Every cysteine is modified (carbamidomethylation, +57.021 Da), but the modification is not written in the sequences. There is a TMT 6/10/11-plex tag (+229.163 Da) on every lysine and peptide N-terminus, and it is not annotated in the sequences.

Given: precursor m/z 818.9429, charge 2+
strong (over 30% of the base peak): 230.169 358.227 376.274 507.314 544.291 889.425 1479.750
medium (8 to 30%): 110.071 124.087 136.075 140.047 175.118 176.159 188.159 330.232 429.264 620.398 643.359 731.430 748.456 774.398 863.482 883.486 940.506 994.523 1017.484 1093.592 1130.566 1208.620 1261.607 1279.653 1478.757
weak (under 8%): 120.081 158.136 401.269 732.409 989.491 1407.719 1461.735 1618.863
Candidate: QADVMDQIMK, probability 99%
Modifications: only the fixed ones | Calculated monoisotopic mass: 1635.8730 Da | Cleavages seen: 9 of 9 | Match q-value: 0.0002 | Organism: Nematostella vectensis | Measured neutral mass: 1635.871 Da
What each peak is:
intact tag 230.169
a1 330.232
b1 358.227
y1 376.274
a2 401.269
b2 429.264
y2 507.314
b3 544.291
y3 620.398
b4 643.359
y4-NH3 731.430
y4 748.456
b5 774.398
y5 863.482
b6 889.425
a7 989.491
y6 994.523
b7 1017.484
y7 1093.592
b8 1130.566
y8 1208.620
b9 1261.607
y9 1279.653

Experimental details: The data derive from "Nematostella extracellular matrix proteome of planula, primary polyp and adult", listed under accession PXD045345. Sample source (organism): Nematostella vectensis. The protease used was trypsin. MS used: Q Exactive.